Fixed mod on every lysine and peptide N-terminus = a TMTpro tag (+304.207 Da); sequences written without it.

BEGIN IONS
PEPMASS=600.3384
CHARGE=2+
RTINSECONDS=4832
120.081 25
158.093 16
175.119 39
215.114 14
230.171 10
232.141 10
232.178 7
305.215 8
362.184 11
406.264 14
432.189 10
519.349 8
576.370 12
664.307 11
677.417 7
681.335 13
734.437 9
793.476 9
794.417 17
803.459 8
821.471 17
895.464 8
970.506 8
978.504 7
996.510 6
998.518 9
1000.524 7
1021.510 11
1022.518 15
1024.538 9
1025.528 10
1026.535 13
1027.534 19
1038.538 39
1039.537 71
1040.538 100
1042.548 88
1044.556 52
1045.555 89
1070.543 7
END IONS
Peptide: TLGTGSFGR [very strong, 99%]
Chemical formula: C46[13C]7H87N13[15N]2O16
Monoisotopic mass: 1198.6631 Da
Explained intensity: 29%
Cleavages seen: 8 of 8
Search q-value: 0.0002
Order not shown by the fragments: none
Ion assignments:
immonium F: 120.081
y1-NH3+: 158.093
y1+: 175.119
y2-NH3+: 215.114
y2+: 232.141
tag ion: 305.215
y3-NH3+: 362.184
b1+: 406.264
b2+: 519.349
b3+: 576.370
y7-NH3+: 664.307
b4+: 677.417
y7+: 681.335
b5+: 734.437
a6+: 793.476
y8+: 794.417
b6-H2O+: 803.459
b6+: 821.471

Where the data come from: organism=Mus musculus. Recorded for this sample: strain: Ts65Dn x B6C3F1 offspring; material: cerebral cortex synaptic fraction; extract: Triton-insoluble synaptic fraction. The enzyme used for digestion was trypsin. Acquired on Orbitrap Fusion.